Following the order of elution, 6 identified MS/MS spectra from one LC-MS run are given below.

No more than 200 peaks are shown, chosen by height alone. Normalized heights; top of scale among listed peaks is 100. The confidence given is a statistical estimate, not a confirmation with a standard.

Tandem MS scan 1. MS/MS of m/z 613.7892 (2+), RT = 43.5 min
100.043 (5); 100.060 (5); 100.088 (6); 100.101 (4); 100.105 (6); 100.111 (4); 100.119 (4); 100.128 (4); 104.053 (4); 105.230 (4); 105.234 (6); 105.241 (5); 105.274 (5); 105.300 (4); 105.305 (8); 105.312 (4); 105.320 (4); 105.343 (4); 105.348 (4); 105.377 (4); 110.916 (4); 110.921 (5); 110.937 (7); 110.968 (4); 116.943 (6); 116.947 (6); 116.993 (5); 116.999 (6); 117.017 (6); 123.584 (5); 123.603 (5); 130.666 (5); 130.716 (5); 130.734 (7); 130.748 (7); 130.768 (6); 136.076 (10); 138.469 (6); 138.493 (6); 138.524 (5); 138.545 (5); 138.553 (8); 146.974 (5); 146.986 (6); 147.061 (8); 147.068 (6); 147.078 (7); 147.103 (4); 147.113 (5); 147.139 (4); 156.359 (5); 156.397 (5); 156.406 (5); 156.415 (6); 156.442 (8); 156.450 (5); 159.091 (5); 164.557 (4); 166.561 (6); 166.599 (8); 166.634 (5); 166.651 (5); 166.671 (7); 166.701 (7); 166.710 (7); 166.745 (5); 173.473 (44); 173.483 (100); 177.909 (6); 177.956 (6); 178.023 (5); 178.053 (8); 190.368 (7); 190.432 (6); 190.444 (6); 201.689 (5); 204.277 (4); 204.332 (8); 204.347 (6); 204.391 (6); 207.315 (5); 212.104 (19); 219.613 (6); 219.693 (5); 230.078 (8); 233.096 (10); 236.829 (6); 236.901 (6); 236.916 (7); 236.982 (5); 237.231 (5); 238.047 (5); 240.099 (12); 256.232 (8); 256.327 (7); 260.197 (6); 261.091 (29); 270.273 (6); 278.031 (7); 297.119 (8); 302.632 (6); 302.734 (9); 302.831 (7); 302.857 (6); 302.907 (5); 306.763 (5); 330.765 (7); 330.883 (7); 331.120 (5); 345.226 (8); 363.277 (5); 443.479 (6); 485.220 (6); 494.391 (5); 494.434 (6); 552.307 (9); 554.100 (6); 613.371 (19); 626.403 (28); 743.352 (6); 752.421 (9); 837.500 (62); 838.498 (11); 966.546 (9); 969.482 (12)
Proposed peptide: EQGC[Carbamidomethyl]SLYELK 0.90
Calculated mass: 1225.5649 Da; Bond coverage: 5 of 9; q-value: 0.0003; Protein match: Phosphoribosylaminoimidazolecarboxamide formyltransferase, putative (DVU_3206, Q726E7); Position in protein: 411-420; Order taken from the database: E1-Q2, G3-C4, S5-L6, Y7-E8
Identified fragments: Y immonium at 136.076, y1+ at 147.113, b2-H2O+ at 240.099, y2+ at 260.197, b3-H2O+ at 297.119, y4+ at 552.307, y6+ at 752.421, y8+ at 969.482

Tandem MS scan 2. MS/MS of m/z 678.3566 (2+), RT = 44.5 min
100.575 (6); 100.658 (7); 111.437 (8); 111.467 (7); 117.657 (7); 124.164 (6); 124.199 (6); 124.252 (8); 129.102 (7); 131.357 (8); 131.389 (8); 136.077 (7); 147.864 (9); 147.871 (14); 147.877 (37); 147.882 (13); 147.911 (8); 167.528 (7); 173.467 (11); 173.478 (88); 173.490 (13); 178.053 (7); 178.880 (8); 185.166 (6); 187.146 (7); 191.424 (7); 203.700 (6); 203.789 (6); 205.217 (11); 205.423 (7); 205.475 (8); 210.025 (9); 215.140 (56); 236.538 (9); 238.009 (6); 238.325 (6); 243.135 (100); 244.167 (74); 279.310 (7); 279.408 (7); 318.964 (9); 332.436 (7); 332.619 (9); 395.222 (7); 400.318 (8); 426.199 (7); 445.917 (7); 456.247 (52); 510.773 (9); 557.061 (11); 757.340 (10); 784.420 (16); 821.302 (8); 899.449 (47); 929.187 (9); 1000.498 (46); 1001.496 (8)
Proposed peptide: IEITDGASIPDPK 0.99
Calculated mass: 1354.6980 Da; Bond coverage: 6 of 12; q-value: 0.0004; Protein match: Putative glutamine transport system permease protein GlnP (DVU_1237, Q72CP6); Position in protein: 3-15; Order taken from the database: I1-E2, G6-I9, P10-D11, P12-K13
Identified fragments: y1-H2O+ at 129.102, a2+ at 215.140, b2+ at 243.135, y2+ at 244.167, y4+ at 456.247, y8+ at 784.420, y9+ at 899.449, y10+ at 1000.498, y10+ isotope at 1001.496

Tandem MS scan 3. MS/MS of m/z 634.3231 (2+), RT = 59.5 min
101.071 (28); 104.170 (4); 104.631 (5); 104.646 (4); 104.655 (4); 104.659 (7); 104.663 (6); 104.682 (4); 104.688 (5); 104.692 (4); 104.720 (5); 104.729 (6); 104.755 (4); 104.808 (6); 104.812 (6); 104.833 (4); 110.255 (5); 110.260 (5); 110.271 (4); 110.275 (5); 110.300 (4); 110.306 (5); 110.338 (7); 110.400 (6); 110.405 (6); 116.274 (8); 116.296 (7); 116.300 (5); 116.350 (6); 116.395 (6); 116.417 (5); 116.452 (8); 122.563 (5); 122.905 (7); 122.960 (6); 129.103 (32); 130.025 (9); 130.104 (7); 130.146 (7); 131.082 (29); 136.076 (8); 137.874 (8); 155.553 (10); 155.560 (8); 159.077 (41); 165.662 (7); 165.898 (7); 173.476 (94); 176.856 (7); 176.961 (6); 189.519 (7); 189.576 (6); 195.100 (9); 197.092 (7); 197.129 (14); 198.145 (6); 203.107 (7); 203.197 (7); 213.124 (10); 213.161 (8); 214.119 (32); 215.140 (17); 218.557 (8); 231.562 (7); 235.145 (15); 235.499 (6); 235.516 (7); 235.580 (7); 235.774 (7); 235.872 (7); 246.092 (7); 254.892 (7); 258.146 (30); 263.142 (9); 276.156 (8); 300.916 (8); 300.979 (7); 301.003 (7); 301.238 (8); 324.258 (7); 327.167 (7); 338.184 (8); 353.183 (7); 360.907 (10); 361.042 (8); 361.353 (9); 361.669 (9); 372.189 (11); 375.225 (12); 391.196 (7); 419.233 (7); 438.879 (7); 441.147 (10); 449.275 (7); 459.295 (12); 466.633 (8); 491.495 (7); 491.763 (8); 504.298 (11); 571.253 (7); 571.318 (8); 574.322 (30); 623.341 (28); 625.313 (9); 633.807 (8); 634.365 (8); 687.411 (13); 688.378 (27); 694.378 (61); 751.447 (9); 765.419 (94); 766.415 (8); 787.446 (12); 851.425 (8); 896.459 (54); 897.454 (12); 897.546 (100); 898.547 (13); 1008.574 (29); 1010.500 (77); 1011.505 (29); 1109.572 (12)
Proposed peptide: SAVNMAATFVEK 0.99
Calculated mass: 1266.6278 Da; Bond coverage: 8 of 11; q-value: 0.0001; Protein match: Phosphate acyltransferase (plsX, Q72CS5); Position in protein: 309-320; Order taken from the database: S1-A2, T8-F9, E11-K12
Identified fragments: y1-H2O+ at 129.103, a2+ at 131.082, b2+ at 159.077, b3+ at 258.146, y2+ at 276.156, b4+ at 372.189, y3+ at 375.225, AATF internal at 391.196, ATFV internal at 419.233, y5+ at 623.341, prec-H2O++ at 625.313, y6+ at 694.378, y7+ at 765.419, y8+ at 896.459, y8+ isotope at 897.454, y9+ at 1010.500, y9+ isotope at 1011.505, y10+ at 1109.572

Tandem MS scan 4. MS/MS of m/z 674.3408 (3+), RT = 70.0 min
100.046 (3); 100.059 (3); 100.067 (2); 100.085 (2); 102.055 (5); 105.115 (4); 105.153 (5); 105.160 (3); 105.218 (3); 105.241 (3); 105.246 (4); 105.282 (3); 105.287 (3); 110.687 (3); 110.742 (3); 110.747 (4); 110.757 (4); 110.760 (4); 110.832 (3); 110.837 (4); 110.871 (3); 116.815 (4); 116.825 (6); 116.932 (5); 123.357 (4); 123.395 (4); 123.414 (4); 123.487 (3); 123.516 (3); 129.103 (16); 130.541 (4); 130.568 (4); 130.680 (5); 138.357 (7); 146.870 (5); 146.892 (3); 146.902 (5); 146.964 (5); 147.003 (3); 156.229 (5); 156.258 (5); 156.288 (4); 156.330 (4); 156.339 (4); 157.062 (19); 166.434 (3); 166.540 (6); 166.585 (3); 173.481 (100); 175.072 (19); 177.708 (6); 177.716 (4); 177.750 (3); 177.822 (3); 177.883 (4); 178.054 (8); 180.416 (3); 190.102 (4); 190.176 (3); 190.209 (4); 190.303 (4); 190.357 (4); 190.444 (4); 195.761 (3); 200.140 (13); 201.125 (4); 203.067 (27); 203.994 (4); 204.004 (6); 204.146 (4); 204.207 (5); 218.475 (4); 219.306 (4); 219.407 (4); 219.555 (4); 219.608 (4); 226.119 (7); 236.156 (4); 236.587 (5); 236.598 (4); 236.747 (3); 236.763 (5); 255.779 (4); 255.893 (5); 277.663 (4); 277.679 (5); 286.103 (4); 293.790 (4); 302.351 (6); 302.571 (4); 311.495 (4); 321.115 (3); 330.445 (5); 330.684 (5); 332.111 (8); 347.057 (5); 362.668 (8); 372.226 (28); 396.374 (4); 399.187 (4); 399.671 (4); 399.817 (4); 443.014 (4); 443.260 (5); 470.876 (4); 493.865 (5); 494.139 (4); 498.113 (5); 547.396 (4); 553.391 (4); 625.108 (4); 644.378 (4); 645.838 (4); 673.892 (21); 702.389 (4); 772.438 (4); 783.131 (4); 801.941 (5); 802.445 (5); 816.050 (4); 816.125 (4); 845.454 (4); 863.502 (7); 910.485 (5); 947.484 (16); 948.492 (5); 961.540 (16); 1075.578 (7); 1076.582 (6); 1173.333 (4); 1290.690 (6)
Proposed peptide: SDESSIIDVKFEEVAPQK 0.90
Calculated mass: 2020.0001 Da; Bond coverage: 7 of 17; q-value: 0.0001; Protein match: Protein-export membrane protein SecG (secG, Q72BG0); Position in protein: 77-94; Order taken from the database: S1-D2, S5-V9, F11-V14, P16-K18
Identified fragments: E immonium at 102.055, y1-H2O+ at 129.103, a2+ at 175.072, b2+ at 203.067, b3+ at 332.111, y3+ at 372.226, y4+ at 443.260, y14++ at 801.941, y14++ isotope at 802.445, y15++ at 845.454, y8+ at 947.484, y8+ isotope at 948.492, y9+ at 1075.578, y9+ isotope at 1076.582

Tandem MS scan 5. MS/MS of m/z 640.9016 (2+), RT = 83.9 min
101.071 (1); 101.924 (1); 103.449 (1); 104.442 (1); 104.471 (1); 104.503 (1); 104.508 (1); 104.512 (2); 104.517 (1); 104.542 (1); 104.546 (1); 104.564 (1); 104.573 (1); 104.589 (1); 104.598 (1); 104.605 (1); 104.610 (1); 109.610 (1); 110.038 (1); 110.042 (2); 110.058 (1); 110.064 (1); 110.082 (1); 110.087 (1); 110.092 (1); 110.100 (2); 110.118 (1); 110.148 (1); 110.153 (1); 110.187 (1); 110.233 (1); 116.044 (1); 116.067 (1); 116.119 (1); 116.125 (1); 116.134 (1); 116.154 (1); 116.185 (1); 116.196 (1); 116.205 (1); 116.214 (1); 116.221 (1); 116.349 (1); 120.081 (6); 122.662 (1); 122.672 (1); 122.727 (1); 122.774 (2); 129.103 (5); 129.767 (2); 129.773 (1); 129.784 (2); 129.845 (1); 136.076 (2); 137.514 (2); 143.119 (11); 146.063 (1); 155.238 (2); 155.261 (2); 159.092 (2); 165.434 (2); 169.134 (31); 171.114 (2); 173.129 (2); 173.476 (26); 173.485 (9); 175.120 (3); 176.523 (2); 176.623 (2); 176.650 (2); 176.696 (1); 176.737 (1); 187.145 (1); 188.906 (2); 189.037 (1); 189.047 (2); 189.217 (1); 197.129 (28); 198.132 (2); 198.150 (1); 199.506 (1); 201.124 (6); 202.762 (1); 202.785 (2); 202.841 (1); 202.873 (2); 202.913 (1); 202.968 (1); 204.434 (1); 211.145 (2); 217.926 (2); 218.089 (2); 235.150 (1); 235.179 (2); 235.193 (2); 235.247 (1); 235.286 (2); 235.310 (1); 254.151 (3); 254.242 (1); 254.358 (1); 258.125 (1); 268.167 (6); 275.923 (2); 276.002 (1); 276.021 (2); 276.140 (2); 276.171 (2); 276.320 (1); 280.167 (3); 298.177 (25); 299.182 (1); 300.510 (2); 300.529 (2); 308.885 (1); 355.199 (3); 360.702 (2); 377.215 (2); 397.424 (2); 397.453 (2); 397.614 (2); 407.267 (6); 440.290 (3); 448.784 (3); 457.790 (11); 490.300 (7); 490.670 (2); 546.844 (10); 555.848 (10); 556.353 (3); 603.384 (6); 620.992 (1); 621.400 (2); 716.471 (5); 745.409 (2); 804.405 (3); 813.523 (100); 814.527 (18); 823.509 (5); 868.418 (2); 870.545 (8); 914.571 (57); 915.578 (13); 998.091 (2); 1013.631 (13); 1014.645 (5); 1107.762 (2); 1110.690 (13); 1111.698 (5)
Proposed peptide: GLPVTPLLLTTR 0.99
Calculated mass: 1279.7864 Da; Bond coverage: 10 of 11; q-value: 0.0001; Protein match: Conserved domain protein (DVU_3369, Q725Q5); Position in protein: 227-238; Order taken from the database: G1-L2
Identified fragments: a2+ at 143.119, PV-CO internal at 169.134, b2+ at 171.114, VT-CO internal at 173.129, y1+ at 175.120, PV internal at 197.129, PV internal isotope at 198.132, VT internal at 201.124, LP internal at 211.145, b3+ at 268.167, y2+ at 276.171, PVT-H2O internal at 280.167, PVT internal at 298.177, PVT internal isotope at 299.182, y3+ at 377.215, y7++ at 407.267, y8-H2O++ at 448.784, y8++ at 457.790, y4+ at 490.300, y10-H2O++ at 546.844, y10++ at 555.848, y10++ isotope at 556.353, y5+ at 603.384, PVTPLL internal at 621.400, y6+ at 716.471, y7+ at 813.523, y7+ isotope at 814.527, y8+ at 914.571, y8+ isotope at 915.578, y9+ at 1013.631, y10+ at 1110.690, y10+ isotope at 1111.698

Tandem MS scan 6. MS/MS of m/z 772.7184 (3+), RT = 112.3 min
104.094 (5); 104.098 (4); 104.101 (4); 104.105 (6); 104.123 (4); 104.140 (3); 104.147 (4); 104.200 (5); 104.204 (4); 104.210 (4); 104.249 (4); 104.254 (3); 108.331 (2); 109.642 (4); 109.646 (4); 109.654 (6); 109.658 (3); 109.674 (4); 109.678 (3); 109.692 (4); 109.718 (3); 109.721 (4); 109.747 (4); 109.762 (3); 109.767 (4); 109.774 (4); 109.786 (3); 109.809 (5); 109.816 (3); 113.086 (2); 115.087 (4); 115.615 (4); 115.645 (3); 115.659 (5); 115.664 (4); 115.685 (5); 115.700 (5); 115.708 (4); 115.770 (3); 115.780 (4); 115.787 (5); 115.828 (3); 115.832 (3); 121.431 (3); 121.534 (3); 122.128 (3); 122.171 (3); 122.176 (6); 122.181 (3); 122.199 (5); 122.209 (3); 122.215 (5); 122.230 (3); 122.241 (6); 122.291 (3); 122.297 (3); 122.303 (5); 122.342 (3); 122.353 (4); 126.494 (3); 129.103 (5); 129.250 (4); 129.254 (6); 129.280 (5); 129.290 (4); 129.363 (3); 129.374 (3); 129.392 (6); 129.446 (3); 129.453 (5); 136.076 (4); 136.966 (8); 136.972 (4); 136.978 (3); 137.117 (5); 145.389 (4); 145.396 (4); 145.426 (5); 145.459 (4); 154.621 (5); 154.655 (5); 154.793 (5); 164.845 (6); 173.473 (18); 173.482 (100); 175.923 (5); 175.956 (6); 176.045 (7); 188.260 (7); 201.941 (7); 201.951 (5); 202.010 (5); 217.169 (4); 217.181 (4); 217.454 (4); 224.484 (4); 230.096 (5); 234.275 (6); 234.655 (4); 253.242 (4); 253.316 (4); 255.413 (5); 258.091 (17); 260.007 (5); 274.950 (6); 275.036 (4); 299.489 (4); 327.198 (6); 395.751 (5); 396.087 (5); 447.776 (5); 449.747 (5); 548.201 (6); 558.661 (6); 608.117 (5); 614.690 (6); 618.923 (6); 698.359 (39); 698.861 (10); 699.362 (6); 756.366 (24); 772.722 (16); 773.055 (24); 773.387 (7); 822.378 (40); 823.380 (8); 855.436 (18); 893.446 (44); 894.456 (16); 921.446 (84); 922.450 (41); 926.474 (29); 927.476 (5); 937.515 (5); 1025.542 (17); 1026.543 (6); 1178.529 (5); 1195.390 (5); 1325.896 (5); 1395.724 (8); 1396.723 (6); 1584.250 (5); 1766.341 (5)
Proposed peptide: RTYTEGGGVPC[Carbamidomethyl]LVAVHQDATGK 0.90
Calculated mass: 2315.1328 Da; Bond coverage: 7 of 21; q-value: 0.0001; Protein match: Ketol-acid reductoisomerase (NADP(+)) (ilvC, Q72CA6); Position in protein: 138-159; Order taken from the database: R1-G8, P10-C11, H16-K22
Identified fragments: y1-H2O+ at 129.103, Y immonium at 136.076, y13++ at 698.359, y13++ isotope at 698.861, y13++ 2nd isotope at 699.362, y7+ at 756.366, prec+++ at 772.722, prec+++ isotope at 773.055, prec+++ 2nd isotope at 773.387, b8+ at 822.378, b8+ isotope at 823.380, y8+ at 855.436, a9+ at 893.446, a9+ isotope at 894.456, b9+ at 921.446, b9+ isotope at 922.450, y9+ at 926.474, y9+ isotope at 927.476, y10+ at 1025.542, y10+ isotope at 1026.543, b11+ at 1178.529, y13+ at 1395.724, y13+ isotope at 1396.723

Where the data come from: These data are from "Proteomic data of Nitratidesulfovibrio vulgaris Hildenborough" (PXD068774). The sample was obtained from Nitratidesulfovibrio vulgaris str. Hildenborough. Recorded for this sample: strain: Hildenborough DSM 644; material: whole cell pellet; treatment: no sulfamethoxazole; dose: 0 µM; medium: hydrogen, acetate, sulfate; time: day 31, late stationary phase; extract: tryptic digest of crude extract. Peptides were produced with trypsin as the protease. Tandem mass spectra were obtained on Orbitrap Fusion by means of HCD fragmentation.